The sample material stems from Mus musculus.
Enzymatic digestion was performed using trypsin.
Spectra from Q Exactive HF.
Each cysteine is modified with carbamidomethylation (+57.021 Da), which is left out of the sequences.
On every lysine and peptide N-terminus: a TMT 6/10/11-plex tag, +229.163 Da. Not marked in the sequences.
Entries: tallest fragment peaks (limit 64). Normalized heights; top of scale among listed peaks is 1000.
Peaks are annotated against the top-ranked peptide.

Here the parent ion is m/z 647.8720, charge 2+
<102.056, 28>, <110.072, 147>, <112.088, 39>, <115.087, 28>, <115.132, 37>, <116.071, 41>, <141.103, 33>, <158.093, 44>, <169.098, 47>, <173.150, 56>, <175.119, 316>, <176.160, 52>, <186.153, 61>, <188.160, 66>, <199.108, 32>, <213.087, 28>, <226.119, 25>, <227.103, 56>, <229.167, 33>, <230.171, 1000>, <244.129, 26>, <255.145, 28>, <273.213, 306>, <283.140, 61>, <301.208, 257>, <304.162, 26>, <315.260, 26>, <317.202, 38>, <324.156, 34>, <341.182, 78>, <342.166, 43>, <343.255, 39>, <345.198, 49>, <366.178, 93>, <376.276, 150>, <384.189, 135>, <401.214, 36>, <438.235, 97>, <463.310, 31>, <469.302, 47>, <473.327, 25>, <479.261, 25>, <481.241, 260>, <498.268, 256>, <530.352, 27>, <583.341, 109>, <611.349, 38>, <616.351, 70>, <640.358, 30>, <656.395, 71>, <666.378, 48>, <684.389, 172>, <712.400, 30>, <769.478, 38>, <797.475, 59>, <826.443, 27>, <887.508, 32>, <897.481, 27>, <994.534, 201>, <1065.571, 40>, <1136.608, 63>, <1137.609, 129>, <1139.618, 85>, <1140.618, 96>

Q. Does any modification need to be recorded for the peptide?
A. None.

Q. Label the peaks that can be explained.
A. 175.119 y1 +R; 304.162 y2 +E; 401.214 y3 +P; 498.268 y4 +P; 611.349 y5 +I; 712.400 y6 +T; 826.443 y7 +N; 897.481 y8 +A; 994.534 y9 +P; 301.208 b1 +A; 469.302 b3 +PA; 583.341 b4 +N; 684.389 b5 +T; 797.475 b6 +I; 158.093 y1-NH3; 384.189 y3-NH3; 481.241 y4-NH3; 666.378 b5-H2O; 273.213 a1; 656.395 a5; 769.478 a6; 141.103 internal PA-CO; 169.098 internal PA; 199.108 internal PE-CO; 227.103 internal PE; 283.140 internal PAN; 324.156 internal PPE; 102.056 imm(E); 112.088 imm(R-NH3); 230.171 whole tag

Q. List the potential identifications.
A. APANTIPPER (very strong)

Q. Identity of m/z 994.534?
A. m/z 994.534 is labelled y9, which refers to the last 9 residues (PANTIPPER), charge 1+.